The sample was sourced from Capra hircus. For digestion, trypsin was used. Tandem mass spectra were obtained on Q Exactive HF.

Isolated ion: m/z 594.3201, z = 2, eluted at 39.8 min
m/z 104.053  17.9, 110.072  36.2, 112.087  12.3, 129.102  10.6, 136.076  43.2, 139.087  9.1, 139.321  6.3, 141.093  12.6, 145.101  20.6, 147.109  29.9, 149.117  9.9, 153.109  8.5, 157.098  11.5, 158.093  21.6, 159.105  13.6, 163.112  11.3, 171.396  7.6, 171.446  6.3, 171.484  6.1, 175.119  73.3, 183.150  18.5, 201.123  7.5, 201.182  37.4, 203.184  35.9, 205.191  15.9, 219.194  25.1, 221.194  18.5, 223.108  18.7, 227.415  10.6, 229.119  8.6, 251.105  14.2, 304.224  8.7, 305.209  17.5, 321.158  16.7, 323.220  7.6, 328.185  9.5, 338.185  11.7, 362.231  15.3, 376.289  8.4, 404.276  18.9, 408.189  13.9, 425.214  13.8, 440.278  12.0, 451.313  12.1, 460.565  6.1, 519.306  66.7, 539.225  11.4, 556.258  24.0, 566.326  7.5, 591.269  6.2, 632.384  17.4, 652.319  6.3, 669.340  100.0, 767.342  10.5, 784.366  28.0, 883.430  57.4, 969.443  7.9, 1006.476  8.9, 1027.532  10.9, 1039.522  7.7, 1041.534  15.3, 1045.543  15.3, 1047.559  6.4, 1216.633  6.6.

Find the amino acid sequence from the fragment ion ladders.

Since the precursor at m/z 594.3201 has charge 2+, its neutral mass is 1186.626 Da.

y ions read from the C-terminal end; the starting point is water plus a proton (19.018):
y1 175.119: +156.101 = R
y2 338.185: +163.066 = Y
y3 425.214: +87.029 = S
y4 556.258: +131.044 = M
y5 669.340: +113.082 = L/I
y6 784.366: +115.026 = D
Gap from the last y ion to MH+: 403.27 = V with the terminal +304.21

Beginning at a proton (1.007), read the b ions from the N-terminus:
b1 404.276: +403.269 = V with the terminal +304.21
b2 519.306: +115.030 = D
b3 632.384: +113.078 = L/I

The matched sequence, [+304.2054]-VDIMSYR, has a theoretical mass of 1186.632 Da. The mass differences alone cannot distinguish L from I.

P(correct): 99%
Annotated peaks:
175.119	y1
338.185	y2
425.214	y3
556.258	y4
669.340	y5
784.366	y6
404.276	b1
519.306	b2
632.384	b3
158.093	y1-NH3
321.158	y2-NH3
408.189	y3-NH3
539.225	y4-NH3
652.319	y5-NH3
767.342	y6-NH3
376.289	a1
201.123	internal DI-CO
223.108	internal SY-CO
229.119	internal DI
251.105	internal SY
104.053	imm(M)
112.087	imm(R-NH3)
136.076	imm(Y)